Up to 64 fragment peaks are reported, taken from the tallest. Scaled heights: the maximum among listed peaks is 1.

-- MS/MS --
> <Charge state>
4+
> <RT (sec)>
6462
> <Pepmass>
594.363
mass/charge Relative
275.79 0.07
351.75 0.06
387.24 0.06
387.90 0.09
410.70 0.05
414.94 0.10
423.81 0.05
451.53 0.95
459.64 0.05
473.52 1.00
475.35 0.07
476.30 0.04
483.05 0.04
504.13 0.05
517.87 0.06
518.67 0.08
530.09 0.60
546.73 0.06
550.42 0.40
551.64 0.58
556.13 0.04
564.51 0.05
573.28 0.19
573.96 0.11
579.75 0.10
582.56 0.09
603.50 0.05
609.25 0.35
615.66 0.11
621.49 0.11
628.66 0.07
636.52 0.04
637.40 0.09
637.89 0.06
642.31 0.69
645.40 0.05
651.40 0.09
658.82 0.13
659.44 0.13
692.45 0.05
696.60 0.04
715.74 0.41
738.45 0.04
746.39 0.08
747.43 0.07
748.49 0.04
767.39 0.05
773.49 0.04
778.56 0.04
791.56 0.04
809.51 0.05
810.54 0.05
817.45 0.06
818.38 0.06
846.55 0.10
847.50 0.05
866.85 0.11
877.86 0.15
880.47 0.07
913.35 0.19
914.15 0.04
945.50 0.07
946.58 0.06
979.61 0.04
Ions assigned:
451.53 y1 +K[TMTpro]
550.42 y2 +V
621.49 y3 +A
692.45 y4 +A
551.64 y8++
615.66 y9++ +Q
658.82 y10++ +S
715.74 y11++ +L
645.40 b3 +[TMTpro]-LQV
846.55 b5 +SN
945.50 b6 +V
473.52 b6++
530.09 b7++ +L
573.28 b8++ +S
637.40 b9++ +Q
877.86 b14++
913.35 b15++ +A
603.50 y3-H2O
847.50 b5 M+1
Interpretation: [TMTpro]-LQVSNVLSQPLAQAAVK[TMTpro] (prob. 0.99)
PTMs: a TMTpro tag on the N-terminus and a TMTpro tag on K17
Molecular formula: C94[13C]14H186N24[15N]4O30
Matched intensity: 58%
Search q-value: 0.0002
Protein match: Dolichyl-diphosphooligosaccharide--protein glycosyltransferase subunit 2 (Rpn2, Q9DBG6)
Residues: 290-306
Measured neutral mass: 2373.423 Da
Order not shown by the fragments: L1-V3, S4-N5, P10-Q13

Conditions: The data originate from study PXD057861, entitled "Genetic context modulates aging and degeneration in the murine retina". Sample source (organism): Mus musculus. Peptides were produced with trypsin as the protease. The measurements used Orbitrap Eclipse as the mass spectrometer and CID for fragmentation. The fragment scans are low resolution (about ±0.5 m/z).